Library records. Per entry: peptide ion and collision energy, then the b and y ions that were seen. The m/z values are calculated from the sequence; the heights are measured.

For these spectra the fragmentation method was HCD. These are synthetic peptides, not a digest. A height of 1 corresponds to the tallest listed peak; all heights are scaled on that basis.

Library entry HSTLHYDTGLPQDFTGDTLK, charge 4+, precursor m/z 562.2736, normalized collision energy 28
147.113  0.05 y1 | 225.098  0.03 b2 | 260.197  0.03 y2 | 288.648  0.03 b5(2+) | 317.674  0.03 y6(2+) | 361.245  0.07 y3 | 370.180  0.02 b6(2+) | 391.208  0.03 y7(2+) | 427.693  0.07 b7(2+) | 439.230  0.02 b4
476.271  0.02 y4 | 478.217  0.06 b8(2+) | 489.228  0.04 b13(3+) | 506.728  1.00 b9(2+) | 533.293  0.29 y5 | 561.277  0.22 y10(2+) | 563.270  0.89 b10(2+) | 571.934  0.02 b15(3+) | 576.289  0.06 b5 | 611.796  0.06 b11(2+)
634.341  0.52 y6 | 675.826  0.03 b12(2+) | 733.339  0.17 b13(2+) | 739.352  0.02 b6 | 781.409  0.26 y7 | 854.379  0.02 b7 | 896.436  0.44 y8 | 1012.448  0.14 b9 | 1024.495  0.05 y9 | 1125.532  0.18 b10

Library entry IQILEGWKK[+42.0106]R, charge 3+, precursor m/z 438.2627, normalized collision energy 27
175.119  0.02 y1 | 242.150  0.19 b2 | 345.224  0.04 y2 | 355.234  0.02 b3 | 358.714  0.10 y5(2+) | 423.235  0.13 y6(2+) | 473.319  0.07 y3 | 479.777  0.30 y7(2+) | 536.319  1.00 y8(2+) | 600.348  0.46 y9(2+)
659.399  0.03 y4 | 716.420  0.14 y5 | 845.463  0.15 y6 | 958.547  0.08 y7

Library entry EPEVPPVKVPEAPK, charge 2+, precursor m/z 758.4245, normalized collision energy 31
147.113  0.04 y1 | 227.103  0.34 b2 | 244.166  0.21 y2 | 315.203  0.08 y3 | 356.145  0.37 b3 | 455.214  0.14 b4 | 482.795  0.08 y9(2+) | 531.321  0.89 y10(2+) | 541.298  0.26 y5 | 552.266  0.01 b5
580.856  0.05 y11(2+) | 640.366  0.06 y6 | 645.377  0.01 y12(2+) | 693.903  0.07 y13(2+) | 768.461  0.05 y7 | 964.583  0.15 y9 | 1061.635  1.00 y10 | 1272.683  0.03 b12

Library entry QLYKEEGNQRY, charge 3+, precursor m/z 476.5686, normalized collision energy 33
182.081  0.13 y1 | 242.150  0.02 b2 | 290.646  0.01 y4(2+) | 338.182  0.22 y2 | 424.711  0.02 b7(2+) | 466.241  0.61 y3 | 512.246  0.47 y8(2+) | 580.284  0.40 y4 | 593.778  0.45 y9(2+) | 623.812  0.04 b10(2+)
637.305  1.00 y5 | 650.320  0.06 y10(2+) | 766.348  0.57 y6 | 895.390  0.78 y7 | 1023.485  0.07 y8

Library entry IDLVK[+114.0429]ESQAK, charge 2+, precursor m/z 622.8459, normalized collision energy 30
147.113  0.16 y1 | 218.150  0.12 y2 | 229.118  0.34 b2 | 342.202  0.46 b3 | 346.208  0.03 y3 | 402.714  0.08 y6(2+) | 433.241  0.23 y4 | 441.271  0.06 b4 | 452.248  0.20 y7(2+) | 508.790  0.34 y8(2+)
562.283  0.40 y5 | 566.304  0.23 y9(2+) | 683.409  0.06 b5 | 804.421  1.00 y6 | 812.451  0.05 b6 | 903.489  0.40 y7 | 1016.573  0.22 y8 | 1098.579  0.03 b9 | 1131.600  0.21 y9

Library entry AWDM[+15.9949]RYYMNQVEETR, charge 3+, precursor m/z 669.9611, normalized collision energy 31
175.119  0.17 y1 | 258.124  0.30 b2 | 276.167  0.40 y2 | 373.151  0.04 b3 | 405.209  0.20 y3 | 420.179  0.03 b6(2+) | 501.711  0.09 b7(2+) | 534.252  1.00 y4 | 624.252  0.04 b9(2+) | 633.320  0.85 y5
676.287  0.05 b5 | 688.282  0.11 b10(2+) | 761.379  0.31 y6 | 818.366  0.24 y12(2+) | 839.350  0.14 b6 | 875.422  0.49 y7 | 875.880  0.50 y13(2+) | 968.919  0.04 y14(2+) | 1002.414  0.32 b7 | 1006.462  0.18 y8
1133.454  0.17 b8 | 1247.497  0.10 b9

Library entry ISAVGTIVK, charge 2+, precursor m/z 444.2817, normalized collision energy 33
147.113  0.51 y1 | 201.123  0.26 b2 | 246.181  0.24 y2 | 272.160  0.12 b3 | 359.265  0.15 y3 | 371.229  0.11 b4 | 428.250  0.02 b5 | 460.313  0.08 y4 | 517.334  0.49 y5 | 529.298  0.11 b6
616.403  0.33 y6 | 687.440  0.58 y7 | 774.472  1.00 y8

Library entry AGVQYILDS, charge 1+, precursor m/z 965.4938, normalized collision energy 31
228.134  0.61 b3 | 334.161  0.16 y3 | 356.193  0.72 b4 | 519.256  1.00 b5 | 610.308  0.05 y5 | 632.340  0.39 b6 | 745.424  0.06 b7 | 860.451  0.05 b8

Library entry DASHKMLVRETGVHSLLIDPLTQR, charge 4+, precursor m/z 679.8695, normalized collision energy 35
175.119  0.23 y1 | 187.071  0.05 b2 | 303.178  0.02 y2 | 307.685  0.10 y5(2+) | 365.198  0.01 y6(2+) | 404.225  0.08 y3 | 411.162  0.03 b4 | 517.309  0.05 y4 | 521.268  0.27 b14(3+) | 539.257  0.05 b5
550.279  0.42 b15(3+) | 587.974  0.10 b16(3+) | 614.362  1.00 y5 | 625.668  0.06 b17(3+) | 663.335  0.09 b12(2+) | 701.705  0.04 b19(3+) | 712.869  0.35 b13(2+) | 729.389  0.19 y6 | 769.439  0.01 y20(3+) | 781.399  0.11 b14(2+)
824.915  0.08 b15(2+) | 842.473  0.14 y7 | 881.457  0.03 b16(2+) | 937.999  0.02 b17(2+) | 955.557  0.08 y8 | 1068.641  0.02 y9 | 1155.673  0.01 y10

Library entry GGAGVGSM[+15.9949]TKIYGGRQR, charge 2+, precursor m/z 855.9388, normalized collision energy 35
175.119  0.72 y1 | 186.087  0.12 b3 | 243.109  1.00 b4 | 303.178  0.32 y2 | 342.177  0.28 b5 | 399.199  0.08 b6 | 486.231  0.12 b7 | 489.286  0.52 y8(2+) | 516.300  0.08 y4 | 539.809  0.36 y9(2+)
573.322  0.32 y5 | 613.327  0.08 y10(2+) | 685.354  0.16 y12(2+) | 734.888  0.04 y13(2+) | 736.385  0.44 y6 | 763.399  0.04 y14(2+) | 849.469  0.28 y7 | 975.493  0.08 b11 | 977.564  0.20 y8 | 1078.612  0.16 y9
1536.759  0.04 b16

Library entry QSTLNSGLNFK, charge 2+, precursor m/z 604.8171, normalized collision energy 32
147.113  0.22 y1 | 216.098  0.27 b2 | 294.181  0.35 y2 | 317.146  0.10 b3 | 390.206  0.01 y7(2+) | 408.224  0.39 y3 | 430.230  0.02 b4 | 446.748  0.01 y8(2+) | 521.308  0.10 y4 | 578.330  0.39 y5
665.362  0.68 y6 | 779.405  1.00 y7 | 892.489  0.29 y8 | 993.536  0.37 y9 | 1080.568  0.15 y10

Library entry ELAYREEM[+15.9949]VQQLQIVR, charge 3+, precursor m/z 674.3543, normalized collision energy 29
175.119  0.24 y1 | 243.134  0.20 b2 | 258.169  0.01 y4(2+) | 274.187  0.17 y2 | 314.171  0.05 b3 | 314.711  0.03 y5(2+) | 387.271  0.26 y3 | 442.769  0.02 y7(2+) | 446.214  0.01 b7(2+) | 515.330  0.59 y4
519.732  0.10 b8(2+) | 569.266  0.03 b9(2+) | 628.414  0.74 y5 | 633.295  0.07 b10(2+) | 697.324  0.07 b11(2+) | 753.867  0.03 b12(2+) | 756.473  1.00 y6 | 762.378  0.03 b6 | 772.914  0.09 y12(2+) | 854.446  0.21 y13(2+)
884.531  0.46 y7 | 889.965  0.74 y14(2+) | 891.421  0.08 b7 | 946.507  0.04 y15(2+) | 983.600  0.10 y8 | 1038.456  0.16 b8 | 1130.635  0.01 y9 | 1137.525  0.13 b9 | 1265.583  0.07 b10 | 1393.642  0.02 b11

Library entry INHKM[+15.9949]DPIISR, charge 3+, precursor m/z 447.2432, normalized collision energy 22
228.134  0.06 b2 | 293.190  0.30 y5(2+) | 375.235  0.18 y3 | 378.179  1.00 b6(2+) | 426.705  0.03 b7(2+) | 483.247  0.09 b8(2+) | 556.798  0.24 y9(2+) | 585.372  0.73 y5 | 613.819  0.12 y10(2+) | 755.350  0.12 b6

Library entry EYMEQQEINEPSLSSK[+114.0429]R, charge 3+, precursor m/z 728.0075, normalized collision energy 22
175.119  0.06 y1 | 293.113  0.24 b2 | 444.749  0.87 y7(2+) | 504.289  0.15 y3 | 566.291  0.17 y9(2+) | 591.321  0.28 y4 | 622.833  0.13 y10(2+) | 687.355  0.32 y11(2+) | 704.405  0.09 y5 | 751.384  0.37 y12(2+)
791.437  0.12 y6 | 815.413  0.26 y13(2+) | 879.934  0.40 y14(2+) | 888.490  1.00 y7 | 938.356  0.11 b7 | 945.455  0.36 y15(2+) | 1017.532  0.11 y8 | 1051.440  0.09 b8 | 1131.575  0.18 y9 | 1294.526  0.13 b10